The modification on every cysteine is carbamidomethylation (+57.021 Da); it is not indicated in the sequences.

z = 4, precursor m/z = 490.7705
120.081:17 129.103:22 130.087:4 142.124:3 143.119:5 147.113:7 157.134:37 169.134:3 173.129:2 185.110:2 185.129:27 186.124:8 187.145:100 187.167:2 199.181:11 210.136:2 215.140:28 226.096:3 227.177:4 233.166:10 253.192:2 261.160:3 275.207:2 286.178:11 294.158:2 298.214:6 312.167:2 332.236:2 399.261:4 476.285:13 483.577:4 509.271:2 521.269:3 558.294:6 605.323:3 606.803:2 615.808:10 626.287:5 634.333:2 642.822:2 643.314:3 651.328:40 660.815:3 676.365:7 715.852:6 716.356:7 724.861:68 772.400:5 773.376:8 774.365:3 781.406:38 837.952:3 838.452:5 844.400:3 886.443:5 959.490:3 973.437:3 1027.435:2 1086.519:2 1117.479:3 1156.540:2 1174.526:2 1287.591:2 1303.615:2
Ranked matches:
  TLALLFADRPADAEGSGKK (prob. 99%)
Formula: C86H142N24O28
Precursor mass error: +5.3 ppm
From protein: Myosin-4-like (LOC110075059, A0ABM5FM93)
Residues: 620-638
Taxon: Pogona vitticeps
Observed mass: 1959.053 Da
Order not shown by the fragments: T1-L2, P10-D12, S16-G17
Peak assignments:
| m/z | ion |
|---|---|
| 120.081 | Imm-F |
| 129.103 | y(1)-H2O |
| 130.087 | y(1)-NH3 |
| 147.113 | y(1) |
| 157.134 | int(LA-CO) |
| 185.129 | int(LA) |
| 186.124 | int(GK) |
| 187.145 | a(2) |
| 199.181 | int(LL-CO) |
| 210.136 | y(4)^2+ |
| 215.140 | b(2) |
| 227.177 | int(LL) |
| 233.166 | int(LF-CO) |
| 261.160 | int(LF) |
| 275.207 | y(2) |
| 286.178 | b(3) |
| 294.158 | y(6)-H2O^2+ |
| 298.214 | int(LAL) |
| 399.261 | b(4) |
| 476.285 | y(5) |
| 483.577 | y(14)^3+ |
| 521.269 | y(15)^3+ |
| 558.294 | y(11)^2+ |
| 605.323 | y(6) |
| 606.803 | y(12)-H2O^2+ |
| 615.808 | y(12)^2+ |
| 634.333 | b(12)-NH3^2+ |
| 642.822 | y(13)-NH3^2+ |
| 651.328 | y(13)^2+ |
| 676.365 | y(7) |
| 715.852 | y(14)-H2O^2+ |
| 716.356 | y(14)-NH3^2+ |
| 724.861 | y(14)^2+ |
| 772.400 | y(15)-H2O^2+ |
| 773.376 | y(8)-H2O |
| 774.365 | y(8)-NH3 |
| 781.406 | y(15)^2+ |
| 837.952 | y(16)^2+ |
| 838.452 | y(16)^2+ isotope |
| 959.490 | y(10) |

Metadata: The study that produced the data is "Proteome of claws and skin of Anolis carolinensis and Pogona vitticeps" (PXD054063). The study's record names Anolis carolinensis and Pogona vitticeps. Recorded for this sample: material: back skin. The digest was prepared with trypsin. Instrument used: Orbitrap Exploris 480. Fragmentation used: HCD.